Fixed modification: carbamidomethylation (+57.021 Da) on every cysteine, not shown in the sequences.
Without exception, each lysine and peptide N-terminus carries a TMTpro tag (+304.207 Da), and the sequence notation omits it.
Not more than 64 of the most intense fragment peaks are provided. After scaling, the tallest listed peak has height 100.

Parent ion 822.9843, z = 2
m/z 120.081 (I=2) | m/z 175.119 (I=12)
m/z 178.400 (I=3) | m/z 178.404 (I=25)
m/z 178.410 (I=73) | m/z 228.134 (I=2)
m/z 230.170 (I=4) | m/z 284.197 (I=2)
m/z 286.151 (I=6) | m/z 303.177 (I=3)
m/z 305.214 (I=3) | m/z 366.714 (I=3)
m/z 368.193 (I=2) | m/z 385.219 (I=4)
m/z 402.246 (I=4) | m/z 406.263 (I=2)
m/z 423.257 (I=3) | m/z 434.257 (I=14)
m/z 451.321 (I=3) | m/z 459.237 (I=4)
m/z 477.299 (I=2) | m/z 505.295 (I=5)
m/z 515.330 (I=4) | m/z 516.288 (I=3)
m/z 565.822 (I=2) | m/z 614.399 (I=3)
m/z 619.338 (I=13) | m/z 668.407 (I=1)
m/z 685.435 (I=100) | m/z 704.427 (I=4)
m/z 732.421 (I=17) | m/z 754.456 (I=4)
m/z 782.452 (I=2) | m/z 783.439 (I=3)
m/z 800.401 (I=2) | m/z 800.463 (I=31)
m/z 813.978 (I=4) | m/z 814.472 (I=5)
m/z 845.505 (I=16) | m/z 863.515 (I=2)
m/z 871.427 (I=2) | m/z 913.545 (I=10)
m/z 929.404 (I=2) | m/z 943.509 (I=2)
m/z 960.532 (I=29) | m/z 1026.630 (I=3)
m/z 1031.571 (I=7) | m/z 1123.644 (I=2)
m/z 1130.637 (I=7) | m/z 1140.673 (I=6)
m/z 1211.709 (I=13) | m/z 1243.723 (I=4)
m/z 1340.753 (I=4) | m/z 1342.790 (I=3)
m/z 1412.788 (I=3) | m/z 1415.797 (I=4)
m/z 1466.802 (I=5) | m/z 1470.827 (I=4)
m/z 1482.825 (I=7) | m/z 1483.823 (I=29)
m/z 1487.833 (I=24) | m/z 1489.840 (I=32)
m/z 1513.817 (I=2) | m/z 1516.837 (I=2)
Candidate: EANLLN(deam)AVIVQR
Conf.: 0.99
Mods: deamidation on N6
Theoretical neutral mass: 1643.9531 Da
Share of listed intensity explained: 57%
Bonds covered: 11 of 11
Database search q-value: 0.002
From protein: NSFL1 cofactor p47 (NSFL1C, Q9UNZ2)
Position in protein: 357-368
Precursor neutral mass: 1643.954 Da
Order not shown by the fragments: none
Peak assignments:
- y6, 685.435
- y7, 800.463
- b6, 960.532
- b4, 732.421
- b5, 845.505
- b1, 434.257
- b3, 619.338
- y11, 1211.709
- y1, 175.119
- y8, 913.545
- b7, 1031.571
- b8, 1130.637
- y10, 1140.673
- y2-NH3, 286.151
- b2, 505.295
- p-NH3++, 814.472
- y3-NH3, 385.219
- b9, 1243.723
- y4, 515.330
- a4, 704.427
- y3, 402.246
- p-H2O++, 813.978
- y7-NH3, 783.439
- y9, 1026.630
- y2, 303.177
- y5, 614.399
- b10, 1342.790
- tag ion, 305.214
- a1, 406.263
- internal NL, 228.134
- y10-NH3, 1123.644
- b6-NH3, 943.509
- a2, 477.299
- internal AVI, 284.197
- y6-NH3, 668.407

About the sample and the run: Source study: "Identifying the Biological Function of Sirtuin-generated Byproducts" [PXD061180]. Organism: Homo sapiens. Recorded for this sample: strain: HCT116; material: cell lysate; extract: soluble fraction after 48-58 °C heat gradient; multiplexed treatments: water control, O-acetyl-ADP-ribose, ADP-ribose, nicotinamide, NAD, AMP (1 mM each). The peptides come from proteins digested with trypsin. Acquisition details: instrument Orbitrap Fusion Lumos, fragmentation HCD.